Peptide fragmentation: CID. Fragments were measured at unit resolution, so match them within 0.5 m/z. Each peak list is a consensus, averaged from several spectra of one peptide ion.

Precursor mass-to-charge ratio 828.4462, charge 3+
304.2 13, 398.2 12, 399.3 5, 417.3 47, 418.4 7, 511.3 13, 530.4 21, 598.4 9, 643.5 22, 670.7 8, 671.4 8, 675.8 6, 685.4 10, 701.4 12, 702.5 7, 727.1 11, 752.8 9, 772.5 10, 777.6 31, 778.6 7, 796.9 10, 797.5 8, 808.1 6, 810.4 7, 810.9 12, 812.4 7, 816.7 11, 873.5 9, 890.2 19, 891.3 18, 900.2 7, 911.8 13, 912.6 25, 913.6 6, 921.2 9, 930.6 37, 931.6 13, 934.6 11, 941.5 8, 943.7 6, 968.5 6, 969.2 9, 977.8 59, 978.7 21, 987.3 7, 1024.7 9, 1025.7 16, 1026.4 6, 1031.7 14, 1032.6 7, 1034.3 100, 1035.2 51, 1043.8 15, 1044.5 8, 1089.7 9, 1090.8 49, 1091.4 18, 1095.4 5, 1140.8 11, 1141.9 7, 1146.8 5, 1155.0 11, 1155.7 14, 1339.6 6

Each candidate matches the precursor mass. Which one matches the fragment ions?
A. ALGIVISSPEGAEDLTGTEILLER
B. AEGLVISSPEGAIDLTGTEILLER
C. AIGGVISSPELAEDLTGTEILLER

Choice C (AIGGVISSPELAEDLTGTEILLER).

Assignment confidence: secure, 99%
Annotation: 304.2 [y2] | 417.3 [y3] | 530.4 [y4] | 643.5 [y5] | 772.5 [y6] | 873.5 [y7] | 930.6 [y8] | 1031.7 [y9] | 900.2 [y16^2+] | 943.7 [y17^2+] | 987.3 [y18^2+] | 1043.8 [y19^2+] | 398.2 [b5] | 511.3 [b6] | 598.4 [b7] | 685.4 [b8] | 1024.7 [b11] | 1339.6 [b14] | 670.7 [b14^2+] | 727.1 [b15^2+] | 777.6 [b16^2+] | 921.2 [b19^2+] | 977.8 [b20^2+] | 1034.3 [b21^2+] | 1090.8 [b22^2+] | 912.6 [y8-H2O] | 934.6 [y17-H2O^2+] | 968.5 [b20-H2O^2+] | 418.4 [y3 13C] | 931.6 [y8 13C] | 1032.6 [y9 13C]